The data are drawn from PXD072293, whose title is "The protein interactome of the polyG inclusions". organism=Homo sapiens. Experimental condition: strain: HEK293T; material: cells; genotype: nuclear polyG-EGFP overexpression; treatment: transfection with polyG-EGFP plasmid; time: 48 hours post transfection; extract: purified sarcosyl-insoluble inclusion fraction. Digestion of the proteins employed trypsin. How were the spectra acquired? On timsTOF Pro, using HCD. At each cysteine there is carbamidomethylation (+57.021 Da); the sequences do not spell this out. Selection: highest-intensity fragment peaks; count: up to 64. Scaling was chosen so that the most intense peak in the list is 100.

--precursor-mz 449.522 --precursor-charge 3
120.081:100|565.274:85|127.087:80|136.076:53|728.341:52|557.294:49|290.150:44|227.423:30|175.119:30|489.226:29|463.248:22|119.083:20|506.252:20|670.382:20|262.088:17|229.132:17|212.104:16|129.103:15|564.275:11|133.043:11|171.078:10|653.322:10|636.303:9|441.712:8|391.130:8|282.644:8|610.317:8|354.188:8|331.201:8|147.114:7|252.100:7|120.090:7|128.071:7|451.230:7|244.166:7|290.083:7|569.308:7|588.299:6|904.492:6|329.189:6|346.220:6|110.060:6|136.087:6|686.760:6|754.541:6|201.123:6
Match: TCEESSFCK(carb)R
Reliability: strong
Modifications: carbamylation on K9; Theoretical neutral mass: 1345.5391 Da; Matched intensity: 27%; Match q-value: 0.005; Taxon: Homo sapiens; Observed mass: 1345.544 Da; Stretches of unproven order: T1-C2, E4-S6
Annotated peaks:
| m/z | ion |
|---|---|
| 175.119 | y1 |
| 346.220 | y2 |
| 506.252 | y3 |
| 653.322 | y4 |
| 262.088 | b2 |
| 391.130 | b3 |
| 329.189 | y2-NH3 |
| 489.226 | y3-NH3 |
| 636.303 | y4-NH3 |
| 120.081 | imm F |
| 133.043 | imm C(cam) |